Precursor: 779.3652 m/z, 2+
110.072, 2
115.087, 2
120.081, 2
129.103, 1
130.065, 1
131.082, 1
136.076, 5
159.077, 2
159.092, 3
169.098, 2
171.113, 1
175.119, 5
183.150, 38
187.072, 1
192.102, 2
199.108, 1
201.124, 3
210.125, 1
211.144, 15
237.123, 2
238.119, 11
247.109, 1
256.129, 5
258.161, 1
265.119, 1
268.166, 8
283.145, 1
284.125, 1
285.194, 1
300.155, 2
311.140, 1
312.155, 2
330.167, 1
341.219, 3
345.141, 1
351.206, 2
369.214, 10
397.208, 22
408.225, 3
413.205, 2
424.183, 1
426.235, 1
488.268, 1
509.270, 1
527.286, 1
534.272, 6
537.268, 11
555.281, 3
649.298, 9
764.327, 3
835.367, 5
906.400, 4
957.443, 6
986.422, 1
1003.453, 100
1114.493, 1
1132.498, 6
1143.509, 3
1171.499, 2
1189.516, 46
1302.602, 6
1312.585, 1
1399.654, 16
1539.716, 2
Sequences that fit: {"GTPIGEPAADDS[Formyl]LMR": "high, 85%"}
Mods: formylation on S12 | Formula: C64H104N18O25S | Calculated mass: 1556.7141 Da | Mass error: +1.1 ppm | Matched intensity: 87% | Order taken from the database: G1-T2, S12-M14
Annotated peaks:
131.082 → a2
159.077 → b2
169.098 → int PA
171.113 → int IG
175.119 → y1
183.150 → int PI-CO
187.072 → int GE
199.108 → int TP
211.144 → int PI
238.119 → b3-H2O
256.129 → b3
268.166 → int PIG
284.125 → int GEP
300.155 → int IGE
341.219 → a4
351.206 → b4-H2O
369.214 → b4
397.208 → int PIGE
408.225 → b5-H2O
426.235 → b5
527.286 → a6
534.272 → y4
537.268 → b6-H2O
555.281 → b6
649.298 → y5
764.327 → y6
835.367 → y7
906.400 → y8
986.422 → y9-NH3
1003.453 → y9
1114.493 → y10-H2O
1132.498 → y10
1171.499 → y11-H2O
1189.516 → y11
1302.602 → y12
1399.654 → y13

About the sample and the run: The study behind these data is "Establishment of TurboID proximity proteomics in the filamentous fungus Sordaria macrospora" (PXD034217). The sample was prepared from Sordaria macrospora. Sample conditions: material: mycelium; medium: Sordaria Westergaard's medium with 50 nM biotin and 40 mg/L arginine; time: 4 days growth; treatment: biotin boost 10 µM, 30 min; extract: biotin affinity purification (Strep-Tactin). Proteolysis: trypsin. The data come from Q Exactive HF. Fragment peaks have been charge-reduced to 1+ wherever their charge could be determined.